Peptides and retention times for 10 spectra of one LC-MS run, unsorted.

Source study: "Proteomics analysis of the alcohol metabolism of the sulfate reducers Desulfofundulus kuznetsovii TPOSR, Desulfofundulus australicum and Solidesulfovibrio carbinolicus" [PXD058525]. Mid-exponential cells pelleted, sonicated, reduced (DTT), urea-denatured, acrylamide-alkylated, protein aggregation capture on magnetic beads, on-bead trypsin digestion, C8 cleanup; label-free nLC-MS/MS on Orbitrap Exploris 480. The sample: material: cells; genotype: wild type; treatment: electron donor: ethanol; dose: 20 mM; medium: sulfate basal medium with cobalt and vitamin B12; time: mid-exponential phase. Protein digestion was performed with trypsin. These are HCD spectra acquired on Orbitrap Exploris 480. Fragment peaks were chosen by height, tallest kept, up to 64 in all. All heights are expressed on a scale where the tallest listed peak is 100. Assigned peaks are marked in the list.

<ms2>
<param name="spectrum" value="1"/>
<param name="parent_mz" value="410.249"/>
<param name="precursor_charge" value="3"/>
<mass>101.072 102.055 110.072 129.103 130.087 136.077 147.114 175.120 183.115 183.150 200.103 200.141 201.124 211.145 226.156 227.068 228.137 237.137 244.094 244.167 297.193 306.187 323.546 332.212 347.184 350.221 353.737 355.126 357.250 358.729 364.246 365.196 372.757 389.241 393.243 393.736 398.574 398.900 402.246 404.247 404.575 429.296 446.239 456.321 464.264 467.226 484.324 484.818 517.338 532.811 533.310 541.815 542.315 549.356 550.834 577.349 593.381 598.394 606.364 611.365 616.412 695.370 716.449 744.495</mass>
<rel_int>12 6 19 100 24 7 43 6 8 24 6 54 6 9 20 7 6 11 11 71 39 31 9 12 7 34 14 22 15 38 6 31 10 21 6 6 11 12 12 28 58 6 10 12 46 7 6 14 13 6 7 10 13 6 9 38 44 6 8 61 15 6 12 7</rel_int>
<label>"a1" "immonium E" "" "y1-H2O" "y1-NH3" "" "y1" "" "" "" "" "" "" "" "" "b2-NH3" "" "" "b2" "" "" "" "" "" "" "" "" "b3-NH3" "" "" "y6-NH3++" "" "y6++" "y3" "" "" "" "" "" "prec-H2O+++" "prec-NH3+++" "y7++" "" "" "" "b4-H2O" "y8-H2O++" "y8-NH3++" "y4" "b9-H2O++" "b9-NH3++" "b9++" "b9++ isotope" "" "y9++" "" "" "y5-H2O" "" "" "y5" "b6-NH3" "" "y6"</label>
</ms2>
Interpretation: QDQIKVKLEK (very high, 99%)
tR = 10.1 min

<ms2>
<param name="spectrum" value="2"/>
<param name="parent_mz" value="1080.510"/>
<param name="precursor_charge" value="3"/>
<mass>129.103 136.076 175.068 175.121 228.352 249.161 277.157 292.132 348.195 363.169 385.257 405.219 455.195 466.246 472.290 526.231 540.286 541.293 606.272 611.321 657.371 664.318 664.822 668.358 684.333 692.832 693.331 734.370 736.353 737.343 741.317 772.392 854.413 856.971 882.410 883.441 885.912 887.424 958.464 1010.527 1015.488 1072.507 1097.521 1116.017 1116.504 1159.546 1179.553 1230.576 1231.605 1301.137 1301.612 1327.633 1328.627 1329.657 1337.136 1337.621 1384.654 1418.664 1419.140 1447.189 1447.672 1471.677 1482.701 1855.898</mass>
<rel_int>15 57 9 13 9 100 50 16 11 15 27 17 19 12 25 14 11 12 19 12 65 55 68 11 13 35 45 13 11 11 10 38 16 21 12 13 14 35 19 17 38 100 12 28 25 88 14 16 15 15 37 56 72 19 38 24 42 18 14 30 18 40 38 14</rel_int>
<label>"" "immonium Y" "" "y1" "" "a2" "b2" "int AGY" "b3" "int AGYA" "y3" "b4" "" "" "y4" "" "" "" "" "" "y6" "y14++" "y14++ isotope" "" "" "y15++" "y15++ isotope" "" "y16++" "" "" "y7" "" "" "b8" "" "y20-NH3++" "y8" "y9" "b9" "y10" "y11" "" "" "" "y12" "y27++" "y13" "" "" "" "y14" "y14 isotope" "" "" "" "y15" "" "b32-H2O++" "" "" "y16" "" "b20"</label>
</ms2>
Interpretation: YIAGYAGWKPSSGGGSGTASGPASGGADDGQSPLR (very high, 99%)
tR = 24.3 min

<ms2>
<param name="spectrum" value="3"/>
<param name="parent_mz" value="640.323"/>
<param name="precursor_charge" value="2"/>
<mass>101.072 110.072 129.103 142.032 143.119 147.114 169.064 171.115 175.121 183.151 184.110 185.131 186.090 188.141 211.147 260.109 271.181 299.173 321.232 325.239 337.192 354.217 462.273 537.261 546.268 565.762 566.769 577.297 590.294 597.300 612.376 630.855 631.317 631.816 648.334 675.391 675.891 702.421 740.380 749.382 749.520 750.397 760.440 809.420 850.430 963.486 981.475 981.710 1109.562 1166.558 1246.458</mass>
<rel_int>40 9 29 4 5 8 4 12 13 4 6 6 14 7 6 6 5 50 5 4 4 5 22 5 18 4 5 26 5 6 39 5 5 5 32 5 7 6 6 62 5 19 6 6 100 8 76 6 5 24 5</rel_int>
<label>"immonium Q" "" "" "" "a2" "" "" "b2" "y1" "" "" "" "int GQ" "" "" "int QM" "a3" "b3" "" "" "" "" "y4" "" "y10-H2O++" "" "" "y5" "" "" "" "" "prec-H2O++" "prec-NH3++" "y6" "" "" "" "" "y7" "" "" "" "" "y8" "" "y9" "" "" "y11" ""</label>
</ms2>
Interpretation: LGQMTTADSSLR (very high, 99%)
tR = 16.2 min

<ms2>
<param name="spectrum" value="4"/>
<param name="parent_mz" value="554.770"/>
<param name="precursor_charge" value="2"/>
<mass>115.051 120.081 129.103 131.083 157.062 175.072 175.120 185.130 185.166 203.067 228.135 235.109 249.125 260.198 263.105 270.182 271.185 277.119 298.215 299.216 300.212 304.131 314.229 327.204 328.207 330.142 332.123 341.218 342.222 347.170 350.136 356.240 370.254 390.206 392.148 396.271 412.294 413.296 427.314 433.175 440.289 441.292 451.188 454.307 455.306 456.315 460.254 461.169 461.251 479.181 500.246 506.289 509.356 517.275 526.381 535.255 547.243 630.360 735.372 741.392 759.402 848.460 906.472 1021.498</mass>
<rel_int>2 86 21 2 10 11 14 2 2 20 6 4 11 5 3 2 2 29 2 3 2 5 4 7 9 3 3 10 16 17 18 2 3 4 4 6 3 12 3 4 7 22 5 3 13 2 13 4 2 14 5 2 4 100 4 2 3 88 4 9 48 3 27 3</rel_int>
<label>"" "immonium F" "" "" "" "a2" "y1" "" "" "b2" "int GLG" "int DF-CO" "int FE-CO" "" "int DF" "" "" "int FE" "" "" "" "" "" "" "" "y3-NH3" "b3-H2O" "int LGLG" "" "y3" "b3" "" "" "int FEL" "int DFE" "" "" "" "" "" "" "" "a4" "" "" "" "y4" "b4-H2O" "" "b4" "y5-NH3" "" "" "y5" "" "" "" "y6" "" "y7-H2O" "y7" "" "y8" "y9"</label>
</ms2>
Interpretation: SDFELGLGDR (very high, 99%)
tR = 26.5 min

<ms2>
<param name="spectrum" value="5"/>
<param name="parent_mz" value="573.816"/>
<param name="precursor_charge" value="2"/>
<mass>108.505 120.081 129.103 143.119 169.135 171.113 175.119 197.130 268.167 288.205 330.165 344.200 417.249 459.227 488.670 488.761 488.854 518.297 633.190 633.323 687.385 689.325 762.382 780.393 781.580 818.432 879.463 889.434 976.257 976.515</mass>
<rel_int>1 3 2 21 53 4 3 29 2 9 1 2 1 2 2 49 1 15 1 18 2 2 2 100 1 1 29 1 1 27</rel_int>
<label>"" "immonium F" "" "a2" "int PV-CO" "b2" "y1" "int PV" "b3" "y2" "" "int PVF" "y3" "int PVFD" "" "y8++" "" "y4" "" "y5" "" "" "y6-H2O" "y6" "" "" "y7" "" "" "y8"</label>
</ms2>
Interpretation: GIPVFDTEIR (very high, 99%)
tR = 29.7 min

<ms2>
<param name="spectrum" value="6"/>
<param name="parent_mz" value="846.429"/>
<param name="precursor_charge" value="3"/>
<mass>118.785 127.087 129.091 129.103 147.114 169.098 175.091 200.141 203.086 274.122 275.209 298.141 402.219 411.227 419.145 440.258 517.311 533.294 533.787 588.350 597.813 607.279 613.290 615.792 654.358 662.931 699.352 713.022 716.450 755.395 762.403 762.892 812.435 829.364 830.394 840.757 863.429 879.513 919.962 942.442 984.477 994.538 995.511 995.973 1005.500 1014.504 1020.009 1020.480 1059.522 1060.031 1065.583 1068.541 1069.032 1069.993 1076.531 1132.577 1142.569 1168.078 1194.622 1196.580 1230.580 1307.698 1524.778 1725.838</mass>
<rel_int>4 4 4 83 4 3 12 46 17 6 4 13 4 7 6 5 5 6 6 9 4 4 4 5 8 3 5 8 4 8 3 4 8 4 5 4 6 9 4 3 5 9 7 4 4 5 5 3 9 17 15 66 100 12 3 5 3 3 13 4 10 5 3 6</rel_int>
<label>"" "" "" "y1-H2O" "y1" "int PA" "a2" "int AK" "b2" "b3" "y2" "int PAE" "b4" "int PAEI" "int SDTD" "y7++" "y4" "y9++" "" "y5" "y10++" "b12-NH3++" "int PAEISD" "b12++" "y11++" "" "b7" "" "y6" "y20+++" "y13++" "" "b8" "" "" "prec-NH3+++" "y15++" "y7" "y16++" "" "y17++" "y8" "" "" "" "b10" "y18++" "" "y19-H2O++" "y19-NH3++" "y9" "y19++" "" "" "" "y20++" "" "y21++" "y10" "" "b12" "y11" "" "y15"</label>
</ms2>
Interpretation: AMAKPAEISDTDIEADYKANQKK (very high, 99%)
tR = 17.9 min

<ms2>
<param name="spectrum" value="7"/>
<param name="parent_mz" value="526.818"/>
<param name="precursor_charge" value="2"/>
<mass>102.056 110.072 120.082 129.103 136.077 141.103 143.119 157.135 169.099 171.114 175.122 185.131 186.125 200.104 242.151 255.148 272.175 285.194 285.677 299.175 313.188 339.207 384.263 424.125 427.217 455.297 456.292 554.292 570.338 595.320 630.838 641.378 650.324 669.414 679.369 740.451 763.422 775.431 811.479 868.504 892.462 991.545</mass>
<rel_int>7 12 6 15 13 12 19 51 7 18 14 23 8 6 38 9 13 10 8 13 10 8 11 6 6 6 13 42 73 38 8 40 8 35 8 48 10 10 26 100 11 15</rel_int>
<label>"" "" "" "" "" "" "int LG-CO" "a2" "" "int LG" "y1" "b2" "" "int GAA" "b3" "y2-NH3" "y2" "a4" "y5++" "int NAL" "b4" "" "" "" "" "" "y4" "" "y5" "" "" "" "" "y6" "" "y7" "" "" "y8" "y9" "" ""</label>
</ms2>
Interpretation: ALGAAVNALPR (very high, 99%)
tR = 21.3 min

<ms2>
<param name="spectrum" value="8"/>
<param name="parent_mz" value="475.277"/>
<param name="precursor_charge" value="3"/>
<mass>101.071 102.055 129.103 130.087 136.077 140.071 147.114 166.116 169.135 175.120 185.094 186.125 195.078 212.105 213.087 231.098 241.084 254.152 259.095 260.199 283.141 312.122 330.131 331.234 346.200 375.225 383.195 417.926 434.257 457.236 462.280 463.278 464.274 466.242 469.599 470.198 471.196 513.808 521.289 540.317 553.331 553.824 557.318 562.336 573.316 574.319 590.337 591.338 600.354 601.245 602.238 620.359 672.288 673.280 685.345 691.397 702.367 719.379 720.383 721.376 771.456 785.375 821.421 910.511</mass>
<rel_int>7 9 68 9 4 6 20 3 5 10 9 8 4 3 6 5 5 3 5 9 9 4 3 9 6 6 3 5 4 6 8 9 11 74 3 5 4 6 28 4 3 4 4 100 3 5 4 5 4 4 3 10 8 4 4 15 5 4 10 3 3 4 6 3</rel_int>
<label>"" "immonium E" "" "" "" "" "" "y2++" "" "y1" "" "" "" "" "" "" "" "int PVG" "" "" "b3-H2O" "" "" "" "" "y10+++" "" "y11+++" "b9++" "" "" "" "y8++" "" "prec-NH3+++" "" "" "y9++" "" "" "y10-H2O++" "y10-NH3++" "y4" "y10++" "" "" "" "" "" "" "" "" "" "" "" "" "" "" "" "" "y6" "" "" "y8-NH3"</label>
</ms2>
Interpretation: DGKPVGVLTPERR (very high, 99%)
Further peaks fit a co-eluting peptide: QTEQMALK [z=2] - 147.11 (y1), 260.20 (y2), 331.23 (y3), 462.28 (y4), 590.34 (y5), 719.38 (y6)
tR = 10.4 min

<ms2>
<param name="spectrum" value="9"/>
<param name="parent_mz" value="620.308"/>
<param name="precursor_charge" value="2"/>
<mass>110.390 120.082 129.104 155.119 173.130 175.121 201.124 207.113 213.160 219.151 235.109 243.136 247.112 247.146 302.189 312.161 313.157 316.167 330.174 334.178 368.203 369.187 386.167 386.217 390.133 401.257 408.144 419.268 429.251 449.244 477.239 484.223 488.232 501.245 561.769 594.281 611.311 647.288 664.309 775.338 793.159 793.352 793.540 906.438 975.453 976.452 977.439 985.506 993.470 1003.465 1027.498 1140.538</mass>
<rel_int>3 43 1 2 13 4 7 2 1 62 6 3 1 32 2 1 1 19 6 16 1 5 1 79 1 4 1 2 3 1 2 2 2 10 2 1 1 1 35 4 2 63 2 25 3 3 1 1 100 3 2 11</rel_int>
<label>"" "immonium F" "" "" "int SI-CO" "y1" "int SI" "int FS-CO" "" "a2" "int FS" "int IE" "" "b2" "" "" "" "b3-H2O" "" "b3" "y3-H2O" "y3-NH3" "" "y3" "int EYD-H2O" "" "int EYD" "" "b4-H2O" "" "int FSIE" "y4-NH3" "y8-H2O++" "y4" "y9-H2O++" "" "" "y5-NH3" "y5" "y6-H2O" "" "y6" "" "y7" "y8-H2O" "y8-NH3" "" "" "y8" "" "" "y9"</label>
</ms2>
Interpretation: VFSIEYDPNR (very high, 99%)
tR = 26.1 min

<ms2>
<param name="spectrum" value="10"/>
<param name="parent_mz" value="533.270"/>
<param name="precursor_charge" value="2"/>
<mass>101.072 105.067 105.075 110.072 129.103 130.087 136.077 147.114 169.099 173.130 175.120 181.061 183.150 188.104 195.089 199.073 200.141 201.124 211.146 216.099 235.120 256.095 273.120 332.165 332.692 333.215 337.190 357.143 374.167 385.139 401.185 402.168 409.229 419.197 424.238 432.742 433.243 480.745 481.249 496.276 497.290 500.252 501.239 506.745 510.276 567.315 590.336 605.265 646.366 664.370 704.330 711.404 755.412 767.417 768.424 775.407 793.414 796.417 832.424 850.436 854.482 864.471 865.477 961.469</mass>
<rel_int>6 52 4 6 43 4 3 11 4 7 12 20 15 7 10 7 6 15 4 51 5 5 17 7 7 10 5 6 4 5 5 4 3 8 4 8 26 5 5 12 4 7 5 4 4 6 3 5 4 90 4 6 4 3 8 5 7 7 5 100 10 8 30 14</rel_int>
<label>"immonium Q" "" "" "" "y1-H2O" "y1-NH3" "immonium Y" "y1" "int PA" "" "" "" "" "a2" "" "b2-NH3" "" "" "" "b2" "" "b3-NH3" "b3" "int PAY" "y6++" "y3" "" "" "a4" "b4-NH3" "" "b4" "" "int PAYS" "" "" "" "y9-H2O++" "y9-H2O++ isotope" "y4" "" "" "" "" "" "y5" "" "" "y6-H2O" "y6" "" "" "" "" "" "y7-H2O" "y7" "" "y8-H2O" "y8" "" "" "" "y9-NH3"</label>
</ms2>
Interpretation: SQGEPAYSVK (very high, 99%)
tR = 10.4 min